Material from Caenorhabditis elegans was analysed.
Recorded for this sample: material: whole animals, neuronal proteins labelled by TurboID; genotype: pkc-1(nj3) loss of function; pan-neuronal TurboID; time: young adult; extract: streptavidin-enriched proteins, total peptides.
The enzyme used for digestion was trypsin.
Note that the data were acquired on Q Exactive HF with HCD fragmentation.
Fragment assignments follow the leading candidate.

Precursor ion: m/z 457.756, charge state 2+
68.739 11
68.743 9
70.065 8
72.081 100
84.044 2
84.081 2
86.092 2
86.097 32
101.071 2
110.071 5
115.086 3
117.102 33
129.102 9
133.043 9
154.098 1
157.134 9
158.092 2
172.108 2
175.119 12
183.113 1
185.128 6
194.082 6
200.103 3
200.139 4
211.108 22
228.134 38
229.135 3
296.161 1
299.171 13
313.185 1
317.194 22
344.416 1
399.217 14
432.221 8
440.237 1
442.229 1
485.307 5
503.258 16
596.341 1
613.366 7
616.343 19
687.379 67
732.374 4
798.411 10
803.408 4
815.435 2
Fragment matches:
| m/z | ion |
|---|---|
| 175.119 | y1 +R |
| 616.343 | y5 |
| 687.379 | y6 +A |
| 815.435 | y7 +Q |
| 228.134 | b2 +VQ |
| 299.171 | b3 +A |
| 158.092 | y1-NH3 |
| 798.411 | y7-NH3 |
| 399.217 | y7-H2O²⁺ |
| 211.108 | b2-NH3 |
| 200.139 | a2 |
| 172.108 | internal QA-CO |
| 200.103 | internal QA |
| 442.229 | internal AQEI |
| 72.081 | V immonium |
| 84.044 | E-H2O immonium |
| 86.097 | L/I immonium |
| 101.071 | Q immonium |
Proposed sequence: VQAAQEIR
Match probability: 0.95
Elemental formula: C38H67N13O13 | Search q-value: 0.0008 | Protein match: G_PROTEIN_RECEP_F1_2 domain-containing protein (CELE_D1079.1, A0A5E4LWC2) | Measured neutral mass: 913.497 Da | Order not shown by the fragments: A4-I7